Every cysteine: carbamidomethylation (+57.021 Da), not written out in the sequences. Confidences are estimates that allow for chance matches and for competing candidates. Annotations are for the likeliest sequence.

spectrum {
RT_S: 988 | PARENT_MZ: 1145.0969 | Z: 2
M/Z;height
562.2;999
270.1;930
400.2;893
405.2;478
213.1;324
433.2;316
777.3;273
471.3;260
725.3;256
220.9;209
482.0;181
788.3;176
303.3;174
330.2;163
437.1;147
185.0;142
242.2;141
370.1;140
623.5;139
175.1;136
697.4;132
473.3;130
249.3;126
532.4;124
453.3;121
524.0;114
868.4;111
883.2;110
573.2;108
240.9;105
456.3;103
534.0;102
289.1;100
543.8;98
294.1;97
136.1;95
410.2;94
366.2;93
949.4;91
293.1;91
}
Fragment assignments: y2+ +FK at 294.1, y5+ +ESL at 623.5, y12++ at 697.4, b2+ +AL at 185.0, b4+ +QC at 473.3, b4-NH3+ at 456.3, a7+ at 868.4, imm(Y) at 136.1
Proposed peptide: ALQCLFYLADKETIESLFK 90%
Modified residues: only the fixed ones
Elemental formula: C106H165N23O31S
Theoretical neutral mass: 2288.1763 Da
Mass error: +1.3 ppm
Share of listed intensity explained: 11%
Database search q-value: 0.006
Precursor neutral mass: 2288.179 Da

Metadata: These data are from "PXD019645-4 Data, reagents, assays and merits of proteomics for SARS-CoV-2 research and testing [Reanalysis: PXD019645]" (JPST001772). The enzyme used for digestion was trypsin. Instrument for these spectra: Orbitrap Fusion Lumos. The fragment scans are low resolution (about ±0.5 m/z).